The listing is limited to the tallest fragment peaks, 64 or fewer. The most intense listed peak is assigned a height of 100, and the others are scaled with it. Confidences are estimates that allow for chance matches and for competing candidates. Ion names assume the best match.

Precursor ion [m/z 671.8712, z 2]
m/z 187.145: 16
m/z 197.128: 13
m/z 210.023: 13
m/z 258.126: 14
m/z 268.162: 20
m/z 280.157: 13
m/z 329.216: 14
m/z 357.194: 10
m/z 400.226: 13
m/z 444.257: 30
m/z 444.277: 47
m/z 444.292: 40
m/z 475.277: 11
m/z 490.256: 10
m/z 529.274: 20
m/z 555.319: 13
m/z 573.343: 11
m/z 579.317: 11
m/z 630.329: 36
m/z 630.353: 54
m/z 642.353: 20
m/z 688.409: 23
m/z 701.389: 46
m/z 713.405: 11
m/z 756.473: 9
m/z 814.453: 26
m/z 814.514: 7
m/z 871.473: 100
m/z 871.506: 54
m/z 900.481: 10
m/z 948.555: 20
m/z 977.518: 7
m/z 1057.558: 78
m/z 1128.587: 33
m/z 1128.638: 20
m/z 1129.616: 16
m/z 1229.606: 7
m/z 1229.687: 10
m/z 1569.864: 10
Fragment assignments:
ion	m/z
y(4)	444.28
y(6) +GE	630.35
y(7) +A	701.39
y(8) +L	814.45
y(9) +G	871.47
y(10) +W	1057.56
y(11) +A	1128.59
b(5)	529.27
b(6) +L	642.35
b(7) +A	713.41
y(3)-H2O	329.22
y(5)-H2O	555.32
b(2)-H2O	197.13
b(3)-H2O	268.16
a(2)	187.15
Candidates: {"ITAWGLAGEPSLK": 0.99}
PTMs: none
Formula: C62H99N15O18
Calculated monoisotopic mass: 1341.7293 Da
Explained intensity: 56%

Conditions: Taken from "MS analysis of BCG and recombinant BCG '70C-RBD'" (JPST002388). Recorded for this sample: organism: Mycobacterium bovis BCG; medium: Sauton medium; extract: SDS-PAGE gel band, in-gel trypsin digest. Enzyme used for proteolysis: trypsin. MS/MS acquired on TripleTOF 5600.